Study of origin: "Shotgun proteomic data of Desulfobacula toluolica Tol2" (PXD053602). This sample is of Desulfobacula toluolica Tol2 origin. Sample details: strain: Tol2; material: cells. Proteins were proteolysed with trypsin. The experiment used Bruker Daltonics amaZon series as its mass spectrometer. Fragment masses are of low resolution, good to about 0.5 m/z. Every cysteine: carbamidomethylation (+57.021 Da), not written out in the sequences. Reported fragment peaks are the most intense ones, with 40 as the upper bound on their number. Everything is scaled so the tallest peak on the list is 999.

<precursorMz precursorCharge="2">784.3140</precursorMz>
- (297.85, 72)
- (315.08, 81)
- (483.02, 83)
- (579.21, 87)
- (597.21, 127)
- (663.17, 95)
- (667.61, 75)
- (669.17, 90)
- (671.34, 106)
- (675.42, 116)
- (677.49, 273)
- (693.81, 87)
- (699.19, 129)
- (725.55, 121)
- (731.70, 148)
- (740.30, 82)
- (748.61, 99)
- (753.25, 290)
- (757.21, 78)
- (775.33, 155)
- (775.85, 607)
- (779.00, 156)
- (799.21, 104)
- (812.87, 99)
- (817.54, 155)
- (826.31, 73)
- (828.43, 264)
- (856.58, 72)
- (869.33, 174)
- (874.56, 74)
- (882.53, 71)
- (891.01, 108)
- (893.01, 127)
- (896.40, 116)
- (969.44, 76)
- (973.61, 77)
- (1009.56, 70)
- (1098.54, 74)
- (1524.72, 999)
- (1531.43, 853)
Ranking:
1. AFEMGYEAAQNYSS, 0.90
Modified residues: none | Error: -10.3 ppm | Share of listed intensity explained: 16% | Backbone bonds with an ion: 4 of 13 | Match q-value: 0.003 | Source protein: IorB2: indolepyruvate oxidoreductase, subunit B (iorB2, K0NJ66) | Protein positions: 186-199 | Species: Desulfobacula toluolica | Neutral mass: 1566.613 Da
Fragment annotation:
* 669.17 = y6
* 671.34 = a6
* 699.19 = b6
* 740.30 = y7
* 775.33 = parent-18^2
* 828.43 = b7
* 869.33 = y8
* 1098.54 = b10